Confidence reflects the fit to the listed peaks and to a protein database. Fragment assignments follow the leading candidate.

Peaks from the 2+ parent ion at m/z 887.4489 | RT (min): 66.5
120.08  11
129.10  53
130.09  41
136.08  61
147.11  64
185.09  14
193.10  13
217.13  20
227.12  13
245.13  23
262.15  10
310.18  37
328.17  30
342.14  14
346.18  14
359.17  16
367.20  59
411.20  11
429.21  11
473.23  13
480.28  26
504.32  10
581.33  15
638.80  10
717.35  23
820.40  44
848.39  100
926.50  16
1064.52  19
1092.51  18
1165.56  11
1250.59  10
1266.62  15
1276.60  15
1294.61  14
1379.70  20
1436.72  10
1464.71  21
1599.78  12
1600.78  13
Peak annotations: imm. F at 120.08 | y(1)-H2O at 129.10 | y(1)-NH3 at 130.09 | imm. Y at 136.08 | y(1) at 147.11 | internal PF-CO at 217.13 | b(2)-NH3 at 227.12 | internal PF at 245.13 | y(2) at 310.18 | internal PFT-H2O at 328.17 | b(3)-NH3 at 342.14 | internal PFT at 346.18 | b(3) at 359.17 | y(3) at 367.20 | b(9)(2+) at 473.23 | y(4) at 480.28 | y(5) at 581.33 | b(12)-H2O(2+) at 638.80 | b(7) at 717.35 | a(8) at 820.40 | b(8) at 848.39 | y(8) at 926.50 | a(10) at 1064.52 | b(10) at 1092.51 | a(12) at 1266.62 | b(12)-H2O at 1276.60 | b(12) at 1294.61 | a(14) at 1436.72 | b(14) at 1464.71
Peptide candidates:
1) SRDITSGMPFTTLGYK | high
Modified residues: none | Calculated monoisotopic mass: 1772.8767 Da | Error: +3.7 ppm | Cleavages seen: 10 of 15 | From protein: cysteine-S-conjugate beta-lyase (TDE_1669, Q73M41) | Protein positions: 264-279 | Protein's organism: Treponema denticola

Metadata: The biological material was derived from Treponema denticola ATCC 35405. Conditions of this sample: strain: ATCC 35405. Peptides were produced with trypsin as the protease. Source instrument: Q Exactive.